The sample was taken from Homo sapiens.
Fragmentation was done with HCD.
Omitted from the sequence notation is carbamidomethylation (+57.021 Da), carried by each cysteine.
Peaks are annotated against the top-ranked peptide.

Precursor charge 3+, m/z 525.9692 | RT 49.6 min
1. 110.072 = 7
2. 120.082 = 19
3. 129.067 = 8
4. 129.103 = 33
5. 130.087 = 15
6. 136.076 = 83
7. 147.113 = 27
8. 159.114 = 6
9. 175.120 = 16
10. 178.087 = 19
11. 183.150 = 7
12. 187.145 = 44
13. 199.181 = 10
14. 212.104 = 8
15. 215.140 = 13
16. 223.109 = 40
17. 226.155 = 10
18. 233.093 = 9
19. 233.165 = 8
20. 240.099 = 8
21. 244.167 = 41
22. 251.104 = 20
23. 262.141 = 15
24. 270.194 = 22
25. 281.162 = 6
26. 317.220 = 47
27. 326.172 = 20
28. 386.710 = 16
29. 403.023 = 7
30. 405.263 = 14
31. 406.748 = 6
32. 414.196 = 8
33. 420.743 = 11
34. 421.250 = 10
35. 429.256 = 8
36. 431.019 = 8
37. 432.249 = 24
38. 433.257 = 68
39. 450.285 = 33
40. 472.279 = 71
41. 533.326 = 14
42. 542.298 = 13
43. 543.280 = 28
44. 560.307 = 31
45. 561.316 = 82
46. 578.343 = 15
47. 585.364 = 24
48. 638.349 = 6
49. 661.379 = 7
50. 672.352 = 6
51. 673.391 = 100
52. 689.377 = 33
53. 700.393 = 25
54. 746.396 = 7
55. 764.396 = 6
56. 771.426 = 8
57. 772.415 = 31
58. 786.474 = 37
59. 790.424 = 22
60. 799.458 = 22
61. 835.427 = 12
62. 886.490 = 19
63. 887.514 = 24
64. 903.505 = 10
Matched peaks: 147.113 y1 +K | 317.220 y3 +GL | 159.114 y3 2+ | 432.249 y4 +D | 560.307 y5 +Q | 673.391 y6 +L | 786.474 y7 +L | 270.194 b2 +RL | 433.257 b3 +Y | 561.316 b4 +Q | 281.162 b4 2+ | 689.377 b5 +Q | 790.424 b6 +T | 903.505 b7 +L | 129.103 y1-H2O | 130.087 y1-NH3 | 542.298 y5-H2O | 543.280 y5-NH3 | 672.352 b5-NH3 | 772.415 b6-H2O | 386.710 b6-H2O 2+ | 886.490 b7-NH3 | 405.263 a3 | 533.326 a4 | 661.379 a5 | 187.145 int TL-CO | 215.140 int TL | 136.076 immonium Y
Peptide matches:
#1 RLYQQTLLQDGLK	99%
Precursor error: +4.9 ppm | Share of listed intensity explained: 60% | Bonds covered: 10 of 12 | Taxon: Homo sapiens | Observed mass: 1574.886 Da | Residues whose order the peaks leave open: R1-L2, G11-L12